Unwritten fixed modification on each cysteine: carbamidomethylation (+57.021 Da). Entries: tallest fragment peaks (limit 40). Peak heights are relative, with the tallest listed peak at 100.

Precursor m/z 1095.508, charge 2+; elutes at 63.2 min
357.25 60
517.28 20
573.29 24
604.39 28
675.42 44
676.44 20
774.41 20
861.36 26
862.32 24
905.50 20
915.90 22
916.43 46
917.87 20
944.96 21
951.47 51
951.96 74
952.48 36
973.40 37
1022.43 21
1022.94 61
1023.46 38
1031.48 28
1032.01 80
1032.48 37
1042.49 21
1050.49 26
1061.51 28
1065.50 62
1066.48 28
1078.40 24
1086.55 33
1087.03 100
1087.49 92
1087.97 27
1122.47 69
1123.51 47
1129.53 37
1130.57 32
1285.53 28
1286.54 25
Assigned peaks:
| m/z | ion |
|---|---|
| 357.25 | y3 |
| 517.28 | y4 |
| 604.39 | y5 |
| 675.42 | y6 |
| 774.41 | y7 |
| 905.50 | y8 |
| 1042.49 | y9 |
| 1129.53 | y10 |
| 951.47 | y16 2+ |
| 1031.48 | y17 2+ |
| 573.29 | b4 |
| 861.36 | b6 |
| 1061.51 | b8 |
| 1285.53 | b10 |
| 1022.43 | b17 2+ or y17-H2O 2+ |
| 1086.55 | p-H2O 2+ |
| 1087.49 | p-NH3 2+ |
| 676.44 | y6 M+1 |
| 1130.57 | y10 M+1 |
| 1286.54 | b10 M+1 |
Candidate: KCHFCQSISHMVASCPLK
Conf.: near certain, 99%
Modified residues: only the fixed ones
Calculated mass: 2189.0002 Da
Intensity explained: 43%
Cleavages seen: 12 of 17
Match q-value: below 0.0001
Protein match: Protein lin-28 homolog A (LIN28A, Q9H9Z2)
Position in protein: 160-177
Species: Homo sapiens
Measured neutral mass: 2189.001 Da

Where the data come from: The sample under study is from Homo sapiens. Peptides were generated by digestion with trypsin. How were the spectra acquired? On Orbitrap Fusion Lumos, using HCD. Expect fragment mass errors of up to 0.5 m/z.